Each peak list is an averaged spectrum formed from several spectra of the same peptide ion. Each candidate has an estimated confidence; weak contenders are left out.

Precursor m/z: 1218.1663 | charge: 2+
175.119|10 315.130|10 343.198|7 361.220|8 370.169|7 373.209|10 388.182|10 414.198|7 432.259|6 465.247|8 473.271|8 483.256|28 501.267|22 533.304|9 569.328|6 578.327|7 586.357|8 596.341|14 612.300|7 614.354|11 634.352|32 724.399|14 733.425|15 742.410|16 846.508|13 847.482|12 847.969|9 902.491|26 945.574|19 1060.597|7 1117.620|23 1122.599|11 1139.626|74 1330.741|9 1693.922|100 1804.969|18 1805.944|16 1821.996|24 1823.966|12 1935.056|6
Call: IGTTGAIQPH(+15.99)INVGDVLVTTASVR
Posterior probability: 0.80
Also possible: IGTTGAIQP(+15.99)HINVGDVLVTTASVR, 0.20
Localization is not certain.
Protein match: Uridine phosphorylase (udp, P12758)
Organism: Escherichia coli
What each peak is for the first candidate: y16 = 1693.922 | y6 = 634.352 | b6-H2O = 483.256 | y17-H2O²⁺ = 902.491 | y17 = 1821.996 | y11 = 1117.620 | b6 = 501.267 | y9 = 945.574 | y17-NH3 = 1804.969 | b8 = 742.410 | y17-NH3 iso1 = 1805.944 | y7 = 733.425 | b8-H2O = 724.399 | b7-H2O = 596.341 | y8 = 846.508 | b23-NH3²⁺ = 1122.599 | b7 = 614.354 | b4 = 373.209 | y1 = 175.119 | y5 = 533.304 | y13 = 1330.741 | y3 = 361.220 | a7 = 586.357 | a6 = 473.271 | y10 = 1060.597 | int. TGAI = 343.198 | y4 = 432.259 | y18 = 1935.056

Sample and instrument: The analysed material came from Escherichia coli. Frag. method: HCD.